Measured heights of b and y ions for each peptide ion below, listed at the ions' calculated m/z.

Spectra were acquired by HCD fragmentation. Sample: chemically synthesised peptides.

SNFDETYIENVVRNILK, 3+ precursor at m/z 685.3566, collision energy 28
147.113: 7 (y1) | 202.082: 63 (b2) | 260.197: 8 (y2) | 349.151: 6 (b3) | 464.178: 3 (b4) | 478.306: 2 (y8(2+)) | 487.324: 1 (y4) | 542.827: 7 (y9(2+)) |
593.220: 1 (b5) | 599.369: 15 (y10(2+)) | 643.425: 3 (y5) | 680.901: 30 (y11(2+)) | 731.425: 49 (y12(2+)) | 742.493: 3 (y6) | 795.946: 56 (y13(2+)) | 841.562: 1 (y7) |
853.460: 82 (y14(2+)) | 926.994: 100 (y15(2+)) | 955.605: 4 (y8) | 984.015: 2 (y16(2+)) | 1084.647: 5 (y9) | 1197.731: 2 (y10)

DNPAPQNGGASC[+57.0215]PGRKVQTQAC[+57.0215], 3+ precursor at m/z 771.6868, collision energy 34
179.048: 45 (y1) | 230.077: 97 (b2) | 250.086: 23 (y2) | 327.130: 47 (b3) | 378.144: 3 (y3) | 398.167: 12 (b4) | 479.192: 7 (y4) | 572.798: 3 (y10(2+)) |
607.250: 3 (y5) | 760.359: 4 (y14(2+)) | 788.870: 13 (y15(2+)) | 834.414: 13 (y7) | 845.891: 35 (y16(2+)) | 909.920: 15 (y17(2+)) | 958.447: 100 (y18(2+)) | 993.965: 10 (y19(2+)) |
1042.492: 7 (y20(2+)) | 1144.589: 13 (y10) | 1304.620: 3 (y11) | 1391.652: 3 (y12)

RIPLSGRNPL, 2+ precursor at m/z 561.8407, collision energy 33
132.102: 2 (y1) | 229.155: 51 (y2) | 270.192: 28 (b2) | 343.198: 6 (y3) | 390.746: 67 (b7(2+)) | 427.248: 22 (y8(2+)) | 447.767: 84 (b8(2+)) | 480.329: 10 (b4) |
483.790: 2 (y9(2+)) | 496.293: 8 (b9(2+)) | 499.299: 1 (y4) | 556.320: 5 (y5) | 567.361: 8 (b5) | 624.383: 10 (b6) | 643.352: 19 (y6) | 756.436: 8 (y7) |
780.484: 8 (b7) | 853.489: 100 (y8) | 966.573: 32 (y9)

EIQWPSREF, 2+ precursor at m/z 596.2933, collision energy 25
166.086: 3 (y1) | 243.134: 5 (b2) | 318.161: 7 (y5(2+)) | 371.193: 22 (b3) | 411.201: 3 (y6(2+)) | 475.230: 7 (y7(2+)) | 538.262: 4 (y4) | 557.272: 6 (b4) |
635.315: 100 (y5) | 821.394: 39 (y6) | 897.458: 1 (b7) | 949.453: 15 (y7)

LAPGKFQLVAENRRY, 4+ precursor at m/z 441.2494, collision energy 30
185.128: 22 (b2) | 404.707: 1 (y6(2+)) | 454.241: 2 (y7(2+)) | 475.265: 6 (y11(3+)) | 475.605: 4 (b13(3+)) | 494.272: 7 (y12(3+)) | 510.783: 1 (y8(2+)) | 526.623: 100 (y13(3+)) |
550.302: 9 (y14(3+)) | 574.812: 31 (y9(2+)) | 614.366: 1 (b6) | 648.346: 68 (y10(2+)) | 712.394: 20 (y11(2+)) | 712.904: 13 (b13(2+)) | 740.905: 68 (y12(2+)) | 789.431: 2 (y13(2+))

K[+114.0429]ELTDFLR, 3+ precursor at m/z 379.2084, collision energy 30
175.119: 53 (y1) | 218.139: 8 (y3(2+)) | 275.653: 4 (y4(2+)) | 288.203: 50 (y2) | 326.177: 6 (y5(2+)) | 372.188: 37 (b2) | 435.271: 100 (y3) | 485.272: 42 (b3) |
550.298: 99 (y4) | 651.346: 79 (y5) | 764.430: 13 (y6)

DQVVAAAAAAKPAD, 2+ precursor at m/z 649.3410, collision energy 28
134.045: 1 (y1) | 205.082: 1 (y2) | 244.093: 100 (b2) | 302.135: 57 (y3) | 343.161: 87 (b3) | 430.230: 26 (y4) | 442.230: 28 (b4) | 501.267: 18 (y5) |
513.267: 18 (b5) | 572.304: 27 (y6) | 582.822: 2 (b13(2+)) | 584.304: 18 (b6) | 643.341: 32 (y7) | 655.341: 17 (b7) | 714.378: 33 (y8) | 726.378: 16 (b8) |
785.415: 37 (y9) | 797.415: 16 (b9) | 856.452: 61 (y10) | 868.452: 12 (b10) | 955.521: 44 (y11) | 996.547: 1 (b11) | 1054.589: 16 (y12)